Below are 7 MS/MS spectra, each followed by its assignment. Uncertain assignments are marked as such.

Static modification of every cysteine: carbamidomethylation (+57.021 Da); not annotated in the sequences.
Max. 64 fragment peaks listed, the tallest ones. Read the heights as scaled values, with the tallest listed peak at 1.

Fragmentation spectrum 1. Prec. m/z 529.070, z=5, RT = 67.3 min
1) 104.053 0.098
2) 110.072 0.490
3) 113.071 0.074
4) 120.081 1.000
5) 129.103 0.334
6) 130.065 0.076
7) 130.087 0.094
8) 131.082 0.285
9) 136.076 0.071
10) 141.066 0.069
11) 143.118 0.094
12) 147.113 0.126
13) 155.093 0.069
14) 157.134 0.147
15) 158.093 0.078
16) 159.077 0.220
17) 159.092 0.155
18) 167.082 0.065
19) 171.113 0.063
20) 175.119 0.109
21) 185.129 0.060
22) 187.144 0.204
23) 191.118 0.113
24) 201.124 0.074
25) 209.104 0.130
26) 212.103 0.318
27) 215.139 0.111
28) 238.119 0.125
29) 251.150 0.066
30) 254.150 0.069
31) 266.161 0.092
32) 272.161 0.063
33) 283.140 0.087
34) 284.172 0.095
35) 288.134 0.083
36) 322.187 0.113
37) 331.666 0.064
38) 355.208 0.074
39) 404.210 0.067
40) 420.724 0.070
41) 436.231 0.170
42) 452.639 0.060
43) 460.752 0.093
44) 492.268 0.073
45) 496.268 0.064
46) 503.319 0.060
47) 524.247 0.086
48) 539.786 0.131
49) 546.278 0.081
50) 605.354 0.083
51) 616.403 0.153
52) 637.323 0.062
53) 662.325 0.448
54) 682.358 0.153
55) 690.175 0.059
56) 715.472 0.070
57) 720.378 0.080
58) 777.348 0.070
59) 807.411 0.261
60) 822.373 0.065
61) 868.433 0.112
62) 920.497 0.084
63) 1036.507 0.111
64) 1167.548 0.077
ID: LTNAVAHVDDMPNALSALSDLHAHK via the M+1 peak
Confidence in the match: 0.90
Close rivals: none found
Labelled peaks: imm(H) = 110.072 | y1-H2O+ = 129.103 | y7+ = 807.411 | a2+ = 187.144 | y10++ = 539.786 | y1+ = 147.113 | internal-LHA = 322.187 | b2+ = 215.139 | b10+ = 1036.507 | imm(M) = 104.053 | y2+ = 284.172 | y1-NH3+ = 130.087 | y8++ = 460.752 | y2-H2O+ = 266.161 | internal-PNA = 283.140 | y8+ = 920.497 | y5+ = 605.354 | y6+ = 720.378 | b11+ = 1167.548 | y3+ = 355.208 | y4+ = 492.268 | internal-ALS-H2O = 254.150 | y7++ = 404.210 | y9++ = 496.268 | internal-ALS = 272.161

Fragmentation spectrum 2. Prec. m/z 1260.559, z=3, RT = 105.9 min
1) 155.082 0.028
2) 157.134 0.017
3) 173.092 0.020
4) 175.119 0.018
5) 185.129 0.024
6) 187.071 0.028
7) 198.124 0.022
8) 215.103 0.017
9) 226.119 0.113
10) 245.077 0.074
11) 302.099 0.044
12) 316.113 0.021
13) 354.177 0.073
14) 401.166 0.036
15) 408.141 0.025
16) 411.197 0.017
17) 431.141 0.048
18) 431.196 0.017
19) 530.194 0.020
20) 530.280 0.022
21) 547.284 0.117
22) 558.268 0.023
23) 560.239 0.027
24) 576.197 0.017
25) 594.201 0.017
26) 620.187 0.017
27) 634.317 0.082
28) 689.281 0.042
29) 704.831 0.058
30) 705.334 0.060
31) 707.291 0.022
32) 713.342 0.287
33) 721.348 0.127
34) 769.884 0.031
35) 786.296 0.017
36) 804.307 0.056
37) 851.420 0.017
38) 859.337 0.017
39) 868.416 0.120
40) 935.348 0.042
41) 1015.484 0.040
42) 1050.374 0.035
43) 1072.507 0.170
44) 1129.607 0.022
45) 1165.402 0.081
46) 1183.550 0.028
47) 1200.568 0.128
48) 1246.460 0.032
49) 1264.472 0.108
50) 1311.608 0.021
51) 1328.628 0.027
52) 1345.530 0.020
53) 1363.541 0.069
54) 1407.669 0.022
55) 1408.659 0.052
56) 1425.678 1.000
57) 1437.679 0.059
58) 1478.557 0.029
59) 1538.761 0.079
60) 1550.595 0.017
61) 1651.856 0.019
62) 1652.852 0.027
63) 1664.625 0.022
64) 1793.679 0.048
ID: RALM(ox)DEEDMDDVVDADEYLIPQQGFFSSPSTSR
Confidence in the match: 0.50
Close rivals: RALMDEEDM(ox)DDVVDADEYLIPQQGFFSSPSTSR (0.40)
The doubt is over which residue is modified.
Labelled peaks for the first candidate: y13+ = 1425.678 | y13++ = 713.342 | y10+ = 1072.507 | y11+ = 1200.568 | y7+ = 721.348 | y8+ = 868.416 | y5+ = 547.284 | internal-PQ = 226.119 | y6+ = 634.317 | y14+ = 1538.761 | internal-DE = 245.077 | internal-PQQ = 354.177 | internal-PQQGFF = 705.334 | y13-NH3++ = 704.831 | y13-NH3+ = 1408.659 | internal-DADE = 431.141 | internal-DAD = 302.099 | y9+ = 1015.484 | internal-VDAD = 401.166 | y14++ = 769.884 | y11-NH3+ = 1183.550 | internal-DA = 187.071 | y12+ = 1328.628 | y15+ 13C = 1652.852 | internal-DEY = 408.141 | internal-AL = 185.129 | internal-PQQGF = 558.268 | y13-H2O+ = 1407.669 | internal-PQ-CO = 198.124 | internal-ADE = 316.113 | y12-NH3+ = 1311.608 | y15+ = 1651.856 | y1+ = 175.119 | internal-PQQG = 411.197 | internal-AL-CO = 157.134 | b7++ = 431.196 | internal-DV = 215.103

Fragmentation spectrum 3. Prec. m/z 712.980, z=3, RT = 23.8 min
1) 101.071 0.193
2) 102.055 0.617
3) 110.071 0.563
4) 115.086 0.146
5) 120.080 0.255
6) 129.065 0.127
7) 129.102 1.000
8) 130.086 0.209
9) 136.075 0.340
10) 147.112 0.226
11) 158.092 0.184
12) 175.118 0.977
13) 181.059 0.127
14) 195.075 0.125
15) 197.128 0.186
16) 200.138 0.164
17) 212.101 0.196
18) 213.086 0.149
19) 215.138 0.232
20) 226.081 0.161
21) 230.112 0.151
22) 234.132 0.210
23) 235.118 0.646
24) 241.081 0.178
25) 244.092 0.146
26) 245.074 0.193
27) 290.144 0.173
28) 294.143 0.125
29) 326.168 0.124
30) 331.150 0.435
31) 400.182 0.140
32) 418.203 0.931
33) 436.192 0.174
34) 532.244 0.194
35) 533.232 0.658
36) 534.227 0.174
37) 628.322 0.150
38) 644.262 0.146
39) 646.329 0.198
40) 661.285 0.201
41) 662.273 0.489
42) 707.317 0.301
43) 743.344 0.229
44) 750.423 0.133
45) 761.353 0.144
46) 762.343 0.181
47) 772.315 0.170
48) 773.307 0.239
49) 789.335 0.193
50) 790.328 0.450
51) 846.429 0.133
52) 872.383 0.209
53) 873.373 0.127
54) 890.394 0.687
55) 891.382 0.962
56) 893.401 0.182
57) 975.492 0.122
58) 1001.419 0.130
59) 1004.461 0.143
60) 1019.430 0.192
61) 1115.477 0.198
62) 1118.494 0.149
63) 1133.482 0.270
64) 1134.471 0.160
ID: HPNSPLDEENLTQEN(deam)QDR
Confidence in the match: 0.85
Close rivals: none found
Labelled peaks: y1+ = 175.118 | y7+ = 891.382 | y3+ = 418.203 | b8+ = 890.394 | y4+ = 533.232 | b2+ = 235.118 | imm(E) = 102.055 | imm(H) = 110.071 | y5+ = 662.273 | y6+ = 790.328 | b3-H2O+ = 331.150 | b10+ = 1133.482 | y6-NH3+ = 773.307 | internal-LT = 215.138 | b7-H2O+ = 743.344 | b8-H2O+ = 872.383 | b6+ = 646.329 | b10-H2O+ = 1115.477 | internal-PN = 212.101 | imm(Q) = 101.071 | internal-DE = 245.074 | b9+ = 1019.430 | internal-LT-H2O = 197.128 | y1-NH3+ = 158.092 | b4+ = 436.192 | y2+ = 290.144 | y6-H2O+ = 772.315 | internal-EN-H2O = 226.081 | internal-TQ = 230.112 | b6-H2O+ = 628.322 | y9+ = 1118.494 | internal-EN = 244.092 | y5-H2O+ = 644.262 | b7+ = 761.353 | y8+ = 1004.461 | b9-H2O+ = 1001.419 | b8-NH3+ = 873.373 | internal-PLD = 326.168

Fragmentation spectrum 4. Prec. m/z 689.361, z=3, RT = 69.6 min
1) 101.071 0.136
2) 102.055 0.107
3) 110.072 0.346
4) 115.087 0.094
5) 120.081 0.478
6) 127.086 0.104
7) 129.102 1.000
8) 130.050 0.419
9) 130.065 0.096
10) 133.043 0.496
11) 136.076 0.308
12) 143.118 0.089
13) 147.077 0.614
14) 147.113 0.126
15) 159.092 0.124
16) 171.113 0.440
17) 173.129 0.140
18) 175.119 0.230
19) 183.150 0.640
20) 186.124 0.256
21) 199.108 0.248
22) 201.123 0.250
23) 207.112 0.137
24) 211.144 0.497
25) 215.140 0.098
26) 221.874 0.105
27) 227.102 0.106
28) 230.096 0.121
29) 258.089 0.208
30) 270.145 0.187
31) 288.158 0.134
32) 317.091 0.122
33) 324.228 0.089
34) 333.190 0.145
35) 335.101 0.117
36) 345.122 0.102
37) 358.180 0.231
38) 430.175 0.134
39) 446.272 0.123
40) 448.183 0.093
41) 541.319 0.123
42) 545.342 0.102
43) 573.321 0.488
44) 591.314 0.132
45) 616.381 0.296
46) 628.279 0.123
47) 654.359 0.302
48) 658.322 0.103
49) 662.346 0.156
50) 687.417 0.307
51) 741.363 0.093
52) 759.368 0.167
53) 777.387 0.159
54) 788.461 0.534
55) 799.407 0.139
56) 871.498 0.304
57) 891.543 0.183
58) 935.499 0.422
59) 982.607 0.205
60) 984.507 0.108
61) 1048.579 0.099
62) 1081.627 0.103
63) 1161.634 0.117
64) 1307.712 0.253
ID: TPCSSLLPLLNAHAATSGKQ
Confidence in the match: 0.90
Close rivals: none found
Labelled peaks: y1+ = 147.077 | imm(C(cam)) = 133.043 | a2+ = 171.113 | y1-NH3+ = 130.050 | imm(H) = 110.072 | y13++ = 654.359 | y13+ = 1307.712 | b2+ = 199.108 | internal-SSL-H2O = 270.145 | b7+ = 759.368 | y7+ = 662.346 | y8+ = 799.407 | imm(Q) = 101.071 | internal-SSL = 288.158 | y6+ = 591.314 | b6-H2O+ = 628.279 | internal-CSS-H2O = 317.091 | internal-CSS = 335.101 | internal-PCSSLL = 658.322 | internal-PCS = 345.122 | b7-H2O+ = 741.363 | internal-LLP = 324.228

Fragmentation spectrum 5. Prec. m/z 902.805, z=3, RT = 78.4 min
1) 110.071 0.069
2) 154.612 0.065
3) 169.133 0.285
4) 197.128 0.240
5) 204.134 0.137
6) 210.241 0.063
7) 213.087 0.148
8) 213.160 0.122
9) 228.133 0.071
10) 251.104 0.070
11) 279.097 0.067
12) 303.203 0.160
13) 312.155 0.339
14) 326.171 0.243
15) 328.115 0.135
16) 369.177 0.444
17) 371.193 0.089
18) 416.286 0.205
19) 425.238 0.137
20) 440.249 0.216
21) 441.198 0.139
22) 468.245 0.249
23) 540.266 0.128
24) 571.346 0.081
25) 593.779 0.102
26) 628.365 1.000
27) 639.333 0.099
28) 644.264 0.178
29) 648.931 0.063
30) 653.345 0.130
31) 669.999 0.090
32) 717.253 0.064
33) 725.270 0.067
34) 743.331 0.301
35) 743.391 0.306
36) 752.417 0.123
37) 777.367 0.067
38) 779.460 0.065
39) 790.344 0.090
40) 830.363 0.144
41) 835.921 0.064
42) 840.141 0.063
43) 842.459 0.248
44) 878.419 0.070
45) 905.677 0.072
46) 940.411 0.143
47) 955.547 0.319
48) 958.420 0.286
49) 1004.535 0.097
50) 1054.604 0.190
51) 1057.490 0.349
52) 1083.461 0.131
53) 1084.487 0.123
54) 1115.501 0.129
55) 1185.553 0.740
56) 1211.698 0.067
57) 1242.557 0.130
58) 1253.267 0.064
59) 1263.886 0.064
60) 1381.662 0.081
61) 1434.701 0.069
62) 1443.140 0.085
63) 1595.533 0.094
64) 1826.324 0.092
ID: DYIDHVSQVQPVDGVVLVDPDLVKG
Confidence in the match: 0.99
Close rivals: none found
Labelled peaks: y6+ = 628.365 | b10+ = 1185.553 | internal-PVDG = 369.177 | b9+ = 1057.490 | internal-PVD = 312.155 | y9+ = 955.547 | y7+ = 743.391 | b6+ = 743.331 | b8+ = 958.420 | internal-PV-CO = 169.133 | internal-PVDGV = 468.245 | y8+ = 842.459 | internal-PDL = 326.171 | internal-PV = 197.128 | y4+ = 416.286 | y10+ = 1054.604 | b5+ = 644.264 | y3+ = 303.203 | internal-DP = 213.087 | b7+ = 830.363 | b8-H2O+ = 940.411 | internal-DPDL = 441.198 | internal-LVDP = 425.238 | y2+ = 204.134 | internal-DPD = 328.115 | y15-H2O++ = 752.417 | internal-VL = 213.160 | internal-VDGV = 371.193 | b12+ = 1381.662 | internal-QV = 228.133 | a2+ = 251.104 | imm(H) = 110.071 | b14++ = 777.367 | b2+ = 279.097

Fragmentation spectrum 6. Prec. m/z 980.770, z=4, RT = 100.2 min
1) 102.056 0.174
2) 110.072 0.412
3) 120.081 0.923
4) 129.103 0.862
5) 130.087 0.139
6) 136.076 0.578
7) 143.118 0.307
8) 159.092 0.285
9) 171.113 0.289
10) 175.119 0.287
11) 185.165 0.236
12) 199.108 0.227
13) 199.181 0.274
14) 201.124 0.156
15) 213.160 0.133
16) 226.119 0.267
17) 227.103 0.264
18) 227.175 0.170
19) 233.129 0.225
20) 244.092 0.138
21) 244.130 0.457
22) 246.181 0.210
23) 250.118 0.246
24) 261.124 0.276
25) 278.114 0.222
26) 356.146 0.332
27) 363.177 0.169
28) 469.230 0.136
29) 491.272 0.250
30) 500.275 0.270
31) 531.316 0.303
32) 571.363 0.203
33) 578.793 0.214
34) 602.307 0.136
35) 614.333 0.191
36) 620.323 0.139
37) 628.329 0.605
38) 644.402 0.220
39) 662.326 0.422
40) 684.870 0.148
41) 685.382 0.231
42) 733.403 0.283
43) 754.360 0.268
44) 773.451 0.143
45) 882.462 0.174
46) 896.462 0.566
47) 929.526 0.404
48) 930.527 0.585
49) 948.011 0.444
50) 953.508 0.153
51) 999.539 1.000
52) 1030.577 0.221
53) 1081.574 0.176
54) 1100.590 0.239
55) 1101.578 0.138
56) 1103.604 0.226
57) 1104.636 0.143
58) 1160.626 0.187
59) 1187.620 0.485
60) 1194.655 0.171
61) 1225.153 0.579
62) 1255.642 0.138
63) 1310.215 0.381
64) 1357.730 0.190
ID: AGPHKEIYPYVIQELRPTLNELGISTPEELGLDKV via the M+1 peak
Confidence in the match: 0.85
Close rivals: none found
Labelled peaks: y9+ = 999.539 | b11++ = 628.329 | b21++ = 1225.153 | imm(Y) = 136.076 | b8+ = 896.462 | y11+ = 1187.620 | internal-DK = 244.130 | b16++ = 948.011 | imm(H) = 110.072 | b23++ = 1310.215 | internal-PEE = 356.146 | internal-LG-CO = 143.118 | y5+ = 531.316 | internal-LG = 171.113 | b7+ = 733.403 | internal-YP = 261.124 | y9++ = 500.275 | b3+ = 226.119 | internal-PE = 227.103 | b5+ = 491.272 | y10+ = 1100.590 | internal-VI-CO = 185.165 | internal-PT = 199.108 | b19++ = 1103.604 | internal-YP-CO = 233.129 | y6+ = 644.402 | b10++ = 578.793 | y2+ = 246.181 | y13+ = 1357.730 | b20++ = 1160.626 | imm(E) = 102.056 | b4+ = 363.177 | internal-IS = 201.124 | b12++ = 684.870 | y7+ = 773.451 | b6+ = 620.323 | internal-NE = 244.092 | b11+ = 1255.642 | b6-H2O+ = 602.307 | internal-PEEL = 469.230 | internal-VI = 213.160

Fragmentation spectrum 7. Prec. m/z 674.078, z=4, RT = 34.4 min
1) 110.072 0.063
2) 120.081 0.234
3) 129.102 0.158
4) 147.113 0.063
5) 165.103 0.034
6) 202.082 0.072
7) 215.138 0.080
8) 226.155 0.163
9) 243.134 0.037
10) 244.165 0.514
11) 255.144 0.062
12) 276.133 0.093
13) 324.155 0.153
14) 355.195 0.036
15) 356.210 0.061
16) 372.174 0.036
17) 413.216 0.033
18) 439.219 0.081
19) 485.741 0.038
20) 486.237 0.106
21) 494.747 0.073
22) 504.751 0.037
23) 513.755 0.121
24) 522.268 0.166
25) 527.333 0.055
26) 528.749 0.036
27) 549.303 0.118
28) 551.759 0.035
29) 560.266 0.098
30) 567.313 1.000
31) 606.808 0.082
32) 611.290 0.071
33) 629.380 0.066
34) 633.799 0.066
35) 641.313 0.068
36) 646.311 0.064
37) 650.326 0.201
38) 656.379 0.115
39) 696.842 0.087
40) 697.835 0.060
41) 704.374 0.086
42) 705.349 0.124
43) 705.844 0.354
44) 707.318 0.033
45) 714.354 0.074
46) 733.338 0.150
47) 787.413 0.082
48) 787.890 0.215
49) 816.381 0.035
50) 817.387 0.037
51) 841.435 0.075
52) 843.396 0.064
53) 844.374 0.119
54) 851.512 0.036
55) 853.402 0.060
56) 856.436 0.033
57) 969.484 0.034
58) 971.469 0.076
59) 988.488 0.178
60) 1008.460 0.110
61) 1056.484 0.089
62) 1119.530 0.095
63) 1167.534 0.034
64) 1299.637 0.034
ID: KRLEEMSNMFQSSGVQHHPPEPK
Confidence in the match: 0.99
Close rivals: none found
Labelled peaks: y5+ = 567.313 | y2+ = 244.165 | y13-NH3++ = 705.844 | imm(F) = 120.081 | y14++ = 787.890 | y12++ = 650.326 | b8+ = 988.488 | y2-H2O+ = 226.155 | y1-H2O+ = 129.102 | internal-PPE = 324.155 | y13-H2O++ = 705.349 | y5-H2O+ = 549.303 | b5+ = 656.379 | b8-NH3++ = 486.237 | b9++ = 560.266 | b9+ = 1119.530 | internal-FQ = 276.133 | y6+ = 704.374 | b6+ = 787.413 | y11++ = 606.808 | internal-LE-CO = 215.138 | b8-NH3+ = 971.469 | y7+ = 841.435 | y13++ = 714.354 | b8++ = 494.747 | internal-SN = 202.082 | y12-H2O++ = 641.313 | b10++ = 633.799 | imm(H) = 110.072 | y1+ = 147.113 | y15++ = 853.402 | b11++ = 697.835 | b4+ = 527.333 | b8-H2O++ = 485.741 | b21+++ = 817.387 | internal-LE = 243.134 | internal-LEE = 372.174 | y3-H2O+ = 355.195 | b9-NH3++ = 551.759 | y12+ = 1299.637 | y8+ = 969.484 | b7-H2O+ = 856.436

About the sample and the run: Source species: Homo sapiens. The technique used to fragment the peptides was HCD.